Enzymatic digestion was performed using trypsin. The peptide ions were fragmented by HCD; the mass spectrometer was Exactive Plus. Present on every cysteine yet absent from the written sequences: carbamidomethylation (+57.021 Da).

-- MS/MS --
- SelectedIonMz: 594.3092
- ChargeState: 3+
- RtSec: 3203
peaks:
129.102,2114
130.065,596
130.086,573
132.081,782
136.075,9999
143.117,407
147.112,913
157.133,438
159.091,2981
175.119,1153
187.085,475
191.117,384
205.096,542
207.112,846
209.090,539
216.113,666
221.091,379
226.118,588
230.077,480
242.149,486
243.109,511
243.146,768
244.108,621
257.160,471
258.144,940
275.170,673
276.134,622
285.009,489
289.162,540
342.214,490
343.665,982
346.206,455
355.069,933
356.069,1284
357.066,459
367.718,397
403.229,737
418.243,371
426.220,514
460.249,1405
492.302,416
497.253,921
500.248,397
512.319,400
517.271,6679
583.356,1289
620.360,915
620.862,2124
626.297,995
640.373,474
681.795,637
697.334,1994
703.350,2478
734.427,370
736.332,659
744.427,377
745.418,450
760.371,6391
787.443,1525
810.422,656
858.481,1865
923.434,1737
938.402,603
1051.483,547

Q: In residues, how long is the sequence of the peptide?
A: The peptide has 18 residues.

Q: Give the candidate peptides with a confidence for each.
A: NKVGLAFGAYGWGGGAQK (0.99)

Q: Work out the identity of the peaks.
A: 147.112 (y1); 275.170 (y2); 346.206 (y3); 403.229 (y4); 460.249 (y5); 517.271 (y6); 703.350 (y7); 760.371 (y8); 923.434 (y9); 1051.483 (y11); 243.146 (b2); 342.214 (b3); 512.319 (b5); 583.356 (b6); 787.443 (b8); 858.481 (b9); 129.102 (y1-H2O); 130.086 (y1-NH3); 257.160 (y2-H2O); 258.144 (y2-NH3); 500.248 (y6-NH3); 343.665 (y7-NH3++); 226.118 (b2-NH3); 191.117 (b4-H2O++); 205.096 (int FG); 216.113 (int GW-CO); 221.091 (int YG); 242.149 (int GLA); 243.109 (int GGGA); 244.108 (int GW); 276.134 (int AFG); 136.075 (imm. Y); 159.091 (imm. W)

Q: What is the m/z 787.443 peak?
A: For m/z 787.443, the assignment is b8: the first 8 residues (NKVGLAFG), charge 1+.

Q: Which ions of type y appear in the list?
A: y1, y2, y3, y4, y5, y6, y7, y8, y9 and y11.

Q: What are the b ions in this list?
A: b2, b3, b5, b6, b8 and b9.